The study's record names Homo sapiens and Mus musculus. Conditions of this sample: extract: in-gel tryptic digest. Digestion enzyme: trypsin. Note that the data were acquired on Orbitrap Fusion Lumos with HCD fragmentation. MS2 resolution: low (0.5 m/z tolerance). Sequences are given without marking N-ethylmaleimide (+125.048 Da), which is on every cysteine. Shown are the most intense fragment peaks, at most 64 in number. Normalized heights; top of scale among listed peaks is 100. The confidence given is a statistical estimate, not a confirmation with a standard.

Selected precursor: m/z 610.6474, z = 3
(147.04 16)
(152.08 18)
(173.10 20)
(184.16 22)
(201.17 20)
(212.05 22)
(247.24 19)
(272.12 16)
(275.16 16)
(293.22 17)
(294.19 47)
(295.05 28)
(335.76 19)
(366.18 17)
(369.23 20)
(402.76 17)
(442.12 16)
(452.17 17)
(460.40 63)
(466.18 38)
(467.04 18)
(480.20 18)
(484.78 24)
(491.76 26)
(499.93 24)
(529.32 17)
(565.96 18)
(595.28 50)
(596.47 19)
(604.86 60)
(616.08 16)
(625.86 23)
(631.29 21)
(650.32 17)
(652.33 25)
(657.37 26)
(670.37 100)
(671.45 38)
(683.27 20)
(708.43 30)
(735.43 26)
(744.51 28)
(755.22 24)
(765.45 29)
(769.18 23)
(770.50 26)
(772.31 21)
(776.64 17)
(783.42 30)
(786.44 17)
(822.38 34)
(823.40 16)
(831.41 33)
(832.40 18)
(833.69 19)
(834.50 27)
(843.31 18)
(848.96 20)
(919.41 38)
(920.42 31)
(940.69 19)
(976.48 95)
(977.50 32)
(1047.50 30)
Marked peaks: 147.04 (y1 +K) | 294.19 (y2 +F) | 466.18 (y4 +GD) | 595.28 (y5 +E) | 708.43 (y6 +L) | 822.38 (y7 +N) | 919.41 (y8 +P) | 460.40 (y8 2+) | 976.48 (y9 +G) | 1047.50 (y10 +A) | 670.37 (b6) | 335.76 (b6 2+) | 783.42 (b7 +I) | 769.18 (b15 2+) | 652.33 (b6-H2O) | 765.45 (b7-H2O) | 604.86 (parent-H2O 3+) | 596.47 (y5 iso1) | 671.45 (b6 iso1) | 823.40 (y7 iso1) | 977.50 (y9 iso1)
Putative IDs:
#1 [Acetyl]-VKGDLDIAGPNLEGDFK [0.85]
Chemical formula: C81H128N20O28
Share of listed intensity explained: 48%
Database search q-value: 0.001
Organism: Homo sapiens
Residues whose order the peaks leave open: V1-D6, G14-D15